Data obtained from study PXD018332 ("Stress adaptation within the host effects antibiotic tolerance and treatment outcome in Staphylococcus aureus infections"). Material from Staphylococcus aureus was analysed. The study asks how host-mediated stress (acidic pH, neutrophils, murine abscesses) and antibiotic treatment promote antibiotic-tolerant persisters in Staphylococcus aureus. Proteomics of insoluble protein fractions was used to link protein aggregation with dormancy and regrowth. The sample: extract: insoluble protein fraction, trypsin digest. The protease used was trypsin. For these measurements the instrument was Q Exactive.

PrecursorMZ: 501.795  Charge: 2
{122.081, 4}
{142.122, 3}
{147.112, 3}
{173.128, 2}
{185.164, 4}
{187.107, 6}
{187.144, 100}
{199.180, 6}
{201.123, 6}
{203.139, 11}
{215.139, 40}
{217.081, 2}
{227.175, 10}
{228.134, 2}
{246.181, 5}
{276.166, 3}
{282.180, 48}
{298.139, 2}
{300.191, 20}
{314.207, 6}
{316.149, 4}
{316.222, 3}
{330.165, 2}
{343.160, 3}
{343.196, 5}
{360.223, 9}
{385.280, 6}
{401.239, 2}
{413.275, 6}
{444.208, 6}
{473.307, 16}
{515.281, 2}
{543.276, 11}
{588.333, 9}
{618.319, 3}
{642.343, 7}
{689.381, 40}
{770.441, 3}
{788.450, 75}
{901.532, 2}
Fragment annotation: a_2 = 187.144, y_7 = 788.450, y_6 = 689.381, b_2 = 215.139, y_4 = 473.307, y_5 = 588.333, y_3 = 360.223, b_3 = 314.207, int VT = 201.123, int TDLN = 444.208, y_2 = 246.181, y_3-17 = 343.196, int VTD = 316.149, y_7-18 = 770.441, int DLN = 343.160, y_1 = 147.112, int TDL = 330.165, int TD = 217.081, int LN = 228.134, y_8 = 901.532, int VT-28 = 173.128, int VTD-18 = 298.139
Putative IDs:
* TLVTDLNVK | 99%
Formula: C44H79N11O15; Share of listed intensity explained: 69%; Bond coverage: 8 of 8; Protein match: Ferredoxin--NADP reductase (SAV2372, Q99RQ5); Protein positions: 191-199; Neutral mass: 1001.575 Da